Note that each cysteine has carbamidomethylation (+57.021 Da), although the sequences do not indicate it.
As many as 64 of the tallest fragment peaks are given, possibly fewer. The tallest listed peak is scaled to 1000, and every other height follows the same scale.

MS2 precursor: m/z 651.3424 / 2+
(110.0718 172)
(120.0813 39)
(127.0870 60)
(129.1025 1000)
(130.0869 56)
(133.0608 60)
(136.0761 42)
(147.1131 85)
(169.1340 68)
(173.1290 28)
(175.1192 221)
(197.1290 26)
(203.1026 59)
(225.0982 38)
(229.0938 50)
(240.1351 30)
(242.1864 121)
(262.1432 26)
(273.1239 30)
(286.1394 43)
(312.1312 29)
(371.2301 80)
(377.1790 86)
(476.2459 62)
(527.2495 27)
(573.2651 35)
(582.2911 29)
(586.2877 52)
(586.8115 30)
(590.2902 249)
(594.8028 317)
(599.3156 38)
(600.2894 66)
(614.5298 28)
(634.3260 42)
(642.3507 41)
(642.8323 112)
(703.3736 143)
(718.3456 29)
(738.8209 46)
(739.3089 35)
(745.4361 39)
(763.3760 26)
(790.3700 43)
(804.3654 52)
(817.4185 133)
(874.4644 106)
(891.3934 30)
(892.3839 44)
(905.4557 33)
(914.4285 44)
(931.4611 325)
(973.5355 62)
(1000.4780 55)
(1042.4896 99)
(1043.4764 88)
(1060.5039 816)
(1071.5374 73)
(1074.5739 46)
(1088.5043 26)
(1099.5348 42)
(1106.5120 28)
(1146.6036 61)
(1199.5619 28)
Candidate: LKENNINVSDR
ID confidence: 99%
Lower-ranked matches: none
Modified residues: none
Chemical formula: C53H92N18O20
Calculated mass: 1300.6735 Da
Cleavages seen: 9 of 10
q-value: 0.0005
Stretches of unproven order: S9-D10
Peak annotations: 175.12 y1; 229.09 NN internal; 242.19 b2; 371.23 b3; 377.18 y3; 476.25 y4; 573.27 y5-NH3; 582.29 b5-NH3; 586.29 y10-NH3(2+); 590.29 y5; 594.80 y10(2+); 599.32 b5; 642.83 parent-NH3(2+); 703.37 y6; 817.42 y7; 914.43 y8-NH3; 931.46 y8; 1042.49 y9-H2O; 1043.48 y9-NH3; 1060.50 y9

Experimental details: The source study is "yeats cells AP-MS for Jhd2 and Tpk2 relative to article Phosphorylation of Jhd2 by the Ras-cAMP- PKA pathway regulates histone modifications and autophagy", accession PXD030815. Material from Saccharomyces cerevisiae was analysed. Sample details: material: affinity-purified protein complexes from cell lysate; medium: YPD rich medium; time: grown to OD600 1.0; extract: anti-FLAG or IgG bead affinity purification, on-bead trypsin digest. The digestion used trypsin. Fragmentation by HCD; spectra measured on Q Exactive HF.